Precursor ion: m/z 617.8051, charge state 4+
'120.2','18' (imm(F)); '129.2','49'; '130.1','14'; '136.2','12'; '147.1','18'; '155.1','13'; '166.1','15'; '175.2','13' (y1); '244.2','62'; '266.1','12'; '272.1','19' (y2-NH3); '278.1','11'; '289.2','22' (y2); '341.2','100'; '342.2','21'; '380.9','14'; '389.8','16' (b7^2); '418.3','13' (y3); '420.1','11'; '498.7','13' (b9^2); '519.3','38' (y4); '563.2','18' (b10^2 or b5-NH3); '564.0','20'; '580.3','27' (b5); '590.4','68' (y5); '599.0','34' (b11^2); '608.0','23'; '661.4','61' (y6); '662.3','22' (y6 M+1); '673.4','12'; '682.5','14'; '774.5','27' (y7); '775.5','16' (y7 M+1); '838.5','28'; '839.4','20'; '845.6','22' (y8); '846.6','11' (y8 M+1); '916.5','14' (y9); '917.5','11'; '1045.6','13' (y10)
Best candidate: M(+15.99)SHAHPTFAEAVKEAALAATENR (confidence 98%)
Molecular formula: C105H166N32O35S
Precursor error: -0.0 ppm
Matched intensity: 50%
Bonds covered: 14 of 22
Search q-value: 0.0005
Neutral mass: 2467.191 Da

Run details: organism=Flavobacterium sp. 316. Conditions of this sample: strain: DSM2064 (UW101); treatment: phosphate replete; dose: 1.4 mM KH2PO4; medium: Minimal A medium with glucose. Proteolysis: trypsin. These spectra were measured on Orbitrap Fusion ETD. Low-resolution MS/MS; allow 0.5 m/z on fragment masses.